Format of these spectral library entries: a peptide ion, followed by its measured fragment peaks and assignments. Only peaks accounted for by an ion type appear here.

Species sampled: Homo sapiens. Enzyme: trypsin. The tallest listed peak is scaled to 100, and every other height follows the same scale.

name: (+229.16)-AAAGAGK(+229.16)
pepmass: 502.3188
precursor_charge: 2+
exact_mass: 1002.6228
mz: [115.09, 143.08, 230.17, 273.21, 301.21, 344.25, 372.24, 376.28, 415.29, 433.30, 443.28, 493.81, 543.35, 561.36, 571.34, 628.36, 632.39, 703.43]
intensity: [1, 1, 100, 27, 37, 11, 34, 13, 7, 32, 28, 2, 8, 17, 22, 6, 22, 30]
ion: ["int(AA-CO)", "int(AA)", "cleaved tag", "a(1)", "b(1)", "a(2)", "b(2)", "y(1)", "a(3)", "y(2)", "b(3)", "p-NH3^2+", "y(4)-H2O", "y(4)", "b(5)", "b(6)", "y(5)", "y(6)"]
Match confidence: fairly confident, 95%

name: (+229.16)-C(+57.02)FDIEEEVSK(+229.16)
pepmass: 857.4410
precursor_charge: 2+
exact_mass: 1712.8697
mz: [230.17, 362.21, 376.28, 390.20, 463.31, 509.27, 537.27, 562.37, 580.31, 652.29, 691.42, 737.39, 765.38, 820.46, 866.43, 894.43, 949.51, 995.48, 1023.47, 1124.51, 1152.52, 1177.62, 1251.60, 1324.67, 1338.63]
intensity: [100, 15, 36, 27, 27, 6, 10, 12, 3, 67, 11, 2, 14, 12, 3, 14, 14, 2, 13, 6, 25, 3, 9, 5, 6]
ion: ["cleaved tag", "a(1)", "y(1)", "b(1)", "y(2)", "a(2)", "b(2)", "y(3)", "y(8)-H2O^2+", "b(3)", "y(4)", "a(4)", "b(4)", "y(5)", "a(5)", "b(5)", "y(6)", "a(6)", "b(6)", "a(7)", "b(7)", "y(8)", "b(8)", "y(9)", "b(9)"]
Match confidence: confident, 99%

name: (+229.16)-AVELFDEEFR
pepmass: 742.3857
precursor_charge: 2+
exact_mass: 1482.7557
mz: [120.08, 158.09, 175.12, 230.17, 301.21, 305.16, 322.19, 400.28, 501.32, 529.32, 580.27, 642.40, 904.49, 1183.55]
intensity: [65, 13, 53, 100, 61, 21, 57, 28, 14, 77, 63, 59, 53, 18]
ion: ["F immonium", "y(1)-NH3", "y(1)", "cleaved tag", "b(1)", "y(2)-NH3", "y(2)", "b(2)", "a(3)", "b(3)", "y(4)", "b(4)", "b(6)", "y(9)"]
Match confidence: confident, 99%

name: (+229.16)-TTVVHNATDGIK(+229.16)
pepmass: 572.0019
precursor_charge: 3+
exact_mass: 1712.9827
mz: [110.07, 230.17, 252.11, 376.28, 384.23, 414.25, 432.26, 441.26, 489.36, 503.34, 513.32, 531.34, 546.38, 602.41, 630.40, 661.41, 762.45, 833.49, 930.51, 947.54]
intensity: [100, 15, 8, 27, 8, 2, 14, 4, 4, 10, 3, 41, 28, 3, 68, 10, 13, 4, 3, 4]
ion: ["H immonium", "cleaved tag", "int(HN)", "y(1)", "b(5)^2+", "b(2)-H2O", "b(2)", "b(6)^2+", "y(2)", "a(3)", "b(3)-H2O", "b(3)", "y(3)", "a(4)", "b(4)", "y(4)", "y(5)", "y(6)", "y(7)-NH3", "y(7)"]
Match confidence: confident, 99%

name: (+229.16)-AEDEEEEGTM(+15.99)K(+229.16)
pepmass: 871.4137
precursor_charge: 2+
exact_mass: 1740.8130
mz: [230.17, 301.21, 376.27, 459.31, 545.28, 617.38, 839.41, 932.41, 1061.46, 1133.55]
intensity: [100, 14, 11, 17, 53, 22, 59, 13, 15, 15]
ion: ["cleaved tag", "b(1)", "y(1)", "y(2)-CH4SO", "b(3)", "y(4)-CH4SO", "p-CH4SO^2+", "b(6)", "b(7)", "y(8)-CH4SO"]
Match confidence: confident, 99%